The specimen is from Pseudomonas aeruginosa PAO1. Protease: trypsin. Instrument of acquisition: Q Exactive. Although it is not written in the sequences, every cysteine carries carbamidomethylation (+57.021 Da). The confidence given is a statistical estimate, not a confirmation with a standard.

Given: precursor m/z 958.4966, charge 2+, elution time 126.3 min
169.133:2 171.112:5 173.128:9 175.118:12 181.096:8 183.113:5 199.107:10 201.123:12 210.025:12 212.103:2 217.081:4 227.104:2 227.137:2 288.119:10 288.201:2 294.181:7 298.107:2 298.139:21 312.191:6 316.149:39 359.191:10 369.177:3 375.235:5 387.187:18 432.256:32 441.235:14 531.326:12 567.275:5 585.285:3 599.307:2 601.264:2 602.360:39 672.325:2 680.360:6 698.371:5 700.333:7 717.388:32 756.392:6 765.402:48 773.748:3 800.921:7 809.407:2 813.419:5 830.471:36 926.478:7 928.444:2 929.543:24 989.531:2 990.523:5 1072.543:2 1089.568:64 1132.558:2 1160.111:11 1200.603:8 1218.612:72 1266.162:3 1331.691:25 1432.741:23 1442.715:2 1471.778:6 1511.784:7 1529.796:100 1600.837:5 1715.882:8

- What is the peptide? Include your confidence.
  VTDAPTLECVIDAVGSLR
Estimated probability: 0.99
Next best: none in contention

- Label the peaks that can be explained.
  y(1) at 175.118, y(2) at 288.201, y(3) at 375.235, y(4) at 432.256, y(5) at 531.326, y(6) at 602.360, y(7) at 717.388, y(8) at 830.471, y(9) at 929.543, y(10) at 1089.568, y(11) at 1218.612, y(12) at 1331.691, y(13) at 1432.741, y(14) at 1529.796, y(14)++ at 765.402, y(15) at 1600.837, y(15)++ at 800.921, b(2) at 201.123, b(3) at 316.149, b(4) at 387.187, b(6) at 585.285, b(7) at 698.371, y(10)-NH3 at 1072.543, y(11)-H2O at 1200.603, y(14)-H2O at 1511.784, y(14)-H2O++ at 756.392, b(2)-H2O at 183.113, b(3)-H2O at 298.139, b(4)-H2O at 369.177, b(6)-H2O at 567.275, b(7)-H2O at 680.360, b(8)-H2O at 809.407, a(2) at 173.128, a(4) at 359.191, internal AV at 171.112, internal PT-H2O at 181.096, internal PT at 199.107, internal TD at 217.081, internal TDA at 288.119, internal PTL-H2O at 294.181, internal PTL at 312.191, internal PTLE at 441.235, internal PTLEC at 601.264, internal PTLECV at 700.333

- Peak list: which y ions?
  y1, y2, y3, y4, y5, y6, y7, y8, y9, y10, y11, y12, y13, y14 and y15.

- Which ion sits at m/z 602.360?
  The ion observed at m/z 602.360 is y(6). It represents the last 6 residues (AVGSLR), charge 1+.